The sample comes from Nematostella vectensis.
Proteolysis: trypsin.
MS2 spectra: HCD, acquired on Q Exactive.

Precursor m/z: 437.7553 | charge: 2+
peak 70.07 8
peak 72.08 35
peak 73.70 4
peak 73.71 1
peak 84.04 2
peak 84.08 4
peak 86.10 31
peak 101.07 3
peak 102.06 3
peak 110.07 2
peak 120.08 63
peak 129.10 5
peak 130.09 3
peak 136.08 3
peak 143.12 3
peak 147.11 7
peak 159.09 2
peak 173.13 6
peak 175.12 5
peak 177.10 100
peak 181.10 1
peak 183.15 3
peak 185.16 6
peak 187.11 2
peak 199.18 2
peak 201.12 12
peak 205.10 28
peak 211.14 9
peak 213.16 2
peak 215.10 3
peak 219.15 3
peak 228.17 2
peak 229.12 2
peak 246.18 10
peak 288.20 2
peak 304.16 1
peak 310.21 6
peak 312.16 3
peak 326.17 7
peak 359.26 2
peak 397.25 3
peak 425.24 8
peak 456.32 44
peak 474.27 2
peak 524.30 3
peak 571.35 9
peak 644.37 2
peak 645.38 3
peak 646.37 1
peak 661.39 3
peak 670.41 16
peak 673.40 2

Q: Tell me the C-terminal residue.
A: Residue: lysine (K).

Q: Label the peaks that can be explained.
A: y1 at 147.11; y2 at 246.18; y3 at 359.26; y4 at 456.32; y5 at 571.35; y6 at 670.41; b2 at 205.10; b3 at 304.16; y1-H2O at 129.10; y1-NH3 at 130.09; y2-H2O at 228.17; a2 at 177.10; internal-PL-CO at 183.15; internal-LV-CO at 185.16; internal-VD-CO at 187.11; internal-PL at 211.14; internal-LV at 213.16; internal-VD at 215.10; internal-PLV at 310.21; internal-VDP at 312.16; internal-DPL at 326.17; internal-VDPL at 425.24; imm P at 70.07; imm V at 72.08; imm K-NH3 at 84.08; imm L/I at 86.10; imm F at 120.08

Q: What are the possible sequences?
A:
  GFVDPLVK, 99%

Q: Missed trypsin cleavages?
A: The peptide contains none.